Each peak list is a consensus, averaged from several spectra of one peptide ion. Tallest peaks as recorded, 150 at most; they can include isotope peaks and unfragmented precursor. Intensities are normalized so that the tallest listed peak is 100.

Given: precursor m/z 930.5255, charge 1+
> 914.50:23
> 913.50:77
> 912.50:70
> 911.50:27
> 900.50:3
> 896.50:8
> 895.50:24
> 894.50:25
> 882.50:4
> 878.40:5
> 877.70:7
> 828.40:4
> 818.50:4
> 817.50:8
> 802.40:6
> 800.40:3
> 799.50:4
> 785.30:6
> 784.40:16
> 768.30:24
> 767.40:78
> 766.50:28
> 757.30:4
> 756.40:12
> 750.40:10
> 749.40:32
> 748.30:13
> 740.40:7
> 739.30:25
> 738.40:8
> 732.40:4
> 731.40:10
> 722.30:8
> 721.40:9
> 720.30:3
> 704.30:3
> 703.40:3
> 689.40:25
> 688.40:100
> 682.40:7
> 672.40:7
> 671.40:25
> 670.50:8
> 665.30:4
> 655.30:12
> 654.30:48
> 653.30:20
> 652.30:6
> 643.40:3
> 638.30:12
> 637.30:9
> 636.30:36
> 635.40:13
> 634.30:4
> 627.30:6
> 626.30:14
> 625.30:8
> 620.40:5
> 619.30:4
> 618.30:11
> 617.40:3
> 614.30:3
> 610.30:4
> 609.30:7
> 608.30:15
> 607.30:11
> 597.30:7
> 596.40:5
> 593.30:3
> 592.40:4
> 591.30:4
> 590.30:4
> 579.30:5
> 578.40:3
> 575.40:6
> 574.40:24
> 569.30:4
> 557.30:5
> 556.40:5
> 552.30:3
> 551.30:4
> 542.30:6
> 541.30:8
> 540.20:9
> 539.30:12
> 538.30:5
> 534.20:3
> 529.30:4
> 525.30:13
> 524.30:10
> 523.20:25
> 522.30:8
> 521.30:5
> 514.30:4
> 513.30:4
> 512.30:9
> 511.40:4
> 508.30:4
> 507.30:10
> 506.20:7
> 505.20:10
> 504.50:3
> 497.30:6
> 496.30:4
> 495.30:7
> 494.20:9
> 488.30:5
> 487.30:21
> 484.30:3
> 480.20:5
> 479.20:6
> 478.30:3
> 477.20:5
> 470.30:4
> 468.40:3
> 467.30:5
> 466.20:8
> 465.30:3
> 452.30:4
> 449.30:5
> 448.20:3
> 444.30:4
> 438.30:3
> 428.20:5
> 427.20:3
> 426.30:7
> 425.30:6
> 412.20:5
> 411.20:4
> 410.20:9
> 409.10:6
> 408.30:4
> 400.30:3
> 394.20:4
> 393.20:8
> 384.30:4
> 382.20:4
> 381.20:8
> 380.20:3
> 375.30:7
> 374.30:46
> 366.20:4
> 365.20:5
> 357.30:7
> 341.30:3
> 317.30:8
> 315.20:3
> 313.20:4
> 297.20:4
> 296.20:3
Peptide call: LENSLGGIK
ID confidence: firm, 99%
Modified residues: none; Molecular formula: C40H71N11O14; Calculated mass: 929.5182 Da; Share of listed intensity explained: 42%; Backbone bonds with an ion: 6 of 8; Order not fixed by the main ion series: L1-E2
Peak annotations: 374.30 y4, 375.30 y4 isotope, 487.30 y5, 488.30 y5 isotope, 539.30 b5-18, 574.40 y6, 575.40 y6 isotope, 653.30 b7-18, 654.30 b7-17, 655.30 b7-17 isotope, 671.40 b7, 672.40 b7 isotope, 688.40 y7, 689.40 y7 isotope, 756.40 a8, 766.50 b8-18, 767.40 b8-17, 768.30 b8-17 isotope, 784.40 b8, 785.30 b8 isotope, 912.50 p-18, 913.50 p-17

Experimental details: Species sampled: Escherichia coli. The fragments were produced by CID. Low-resolution MS/MS; allow 0.5 m/z on fragment masses.